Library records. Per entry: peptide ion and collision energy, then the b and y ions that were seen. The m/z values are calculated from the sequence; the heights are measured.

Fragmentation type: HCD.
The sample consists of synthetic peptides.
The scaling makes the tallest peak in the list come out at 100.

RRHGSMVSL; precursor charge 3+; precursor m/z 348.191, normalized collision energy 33
(110.071, 37) imm H; (132.102, 100) y1; (219.134, 29) y2; (297.665, 76) b5²⁺; (363.185, 66) b6²⁺; (412.719, 17) b7²⁺; (449.243, 14) y4; (594.322, 13) b5; (725.362, 13) b6

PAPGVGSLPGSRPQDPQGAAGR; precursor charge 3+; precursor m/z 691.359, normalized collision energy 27
(169.097, 25) b2; (175.119, 1) y1; (266.150, 1) b3; (323.171, 6) b4; (328.677, 1) y7²⁺; (422.240, 14) b5; (479.261, 3) b6; (498.746, 1) y10²⁺; (566.293, 1) b7; (620.313, 2) y12²⁺
(648.824, 3) y13²⁺; (656.347, 39) y7; (679.377, 6) b8; (697.350, 100) y14²⁺; (708.865, 6) b15²⁺; (753.892, 11) y15²⁺; (797.408, 18) y16²⁺; (825.919, 82) y17²⁺; (875.453, 15) y18²⁺; (903.964, 25) y19²⁺
(952.490, 62) y20²⁺; (988.009, 6) y21²⁺; (996.486, 3) y10; (1152.587, 1) y11

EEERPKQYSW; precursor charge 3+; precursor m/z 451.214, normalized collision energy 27
(205.097, 100) y1; (259.092, 5) b2; (292.129, 33) y2; (404.703, 1) y6²⁺; (449.225, 4) b7²⁺; (482.754, 6) y7²⁺; (530.757, 6) b8²⁺; (544.236, 5) b4; (547.275, 15) y8²⁺; (574.273, 17) b9²⁺
(611.796, 7) y9²⁺; (769.384, 3) b6; (808.399, 2) y6; (897.442, 1) b7

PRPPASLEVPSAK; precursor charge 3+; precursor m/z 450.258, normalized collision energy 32
(147.113, 57) y1; (201.621, 14) y4²⁺; (218.150, 13) y2; (254.161, 20) b2; (260.156, 9) b5²⁺; (303.672, 13) b6²⁺; (305.182, 13) y3; (351.214, 12) b3; (402.235, 100) y4; (415.735, 13) y8²⁺
(424.735, 12) b8²⁺; (501.303, 25) y5; (519.304, 21) b5; (606.336, 52) b6; (630.346, 35) y6; (848.462, 16) b8

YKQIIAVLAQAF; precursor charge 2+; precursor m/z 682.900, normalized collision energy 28
(166.086, 91) y1; (237.123, 90) y2; (292.166, 26) b2; (359.218, 2) b6²⁺; (365.182, 32) y3; (408.753, 20) b7²⁺; (420.224, 20) b3; (436.219, 16) y4; (465.295, 29) b8²⁺; (500.813, 17) b9²⁺
(533.308, 36) b4; (549.303, 18) y5; (564.842, 5) b10²⁺; (600.361, 9) b11²⁺; (601.369, 2) y11²⁺; (646.392, 51) b5; (648.372, 5) y6; (717.429, 37) b6; (719.409, 5) y7; (816.498, 100) b7
(832.493, 2) y8; (929.582, 44) b8; (1000.619, 35) b9; (1128.678, 19) b10; (1199.715, 5) b11

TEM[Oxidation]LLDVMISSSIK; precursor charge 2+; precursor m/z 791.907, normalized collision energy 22
(147.113, 6) y1; (231.098, 15) b2; (260.197, 5) y2; (347.229, 10) y3; (378.133, 30) b3; (434.261, 23) y4; (491.217, 38) b4; (521.293, 35) y5; (604.301, 45) b5; (634.377, 22) y6
(676.862, 75) y12²⁺; (719.328, 19) b6; (741.383, 6) y13²⁺; (765.417, 51) y7; (818.396, 22) b7; (864.486, 30) y8; (949.437, 17) b8; (979.513, 100) y9; (1062.521, 17) b9; (1092.597, 52) y10
(1149.553, 12) b10; (1205.681, 30) y11; (1352.716, 15) y12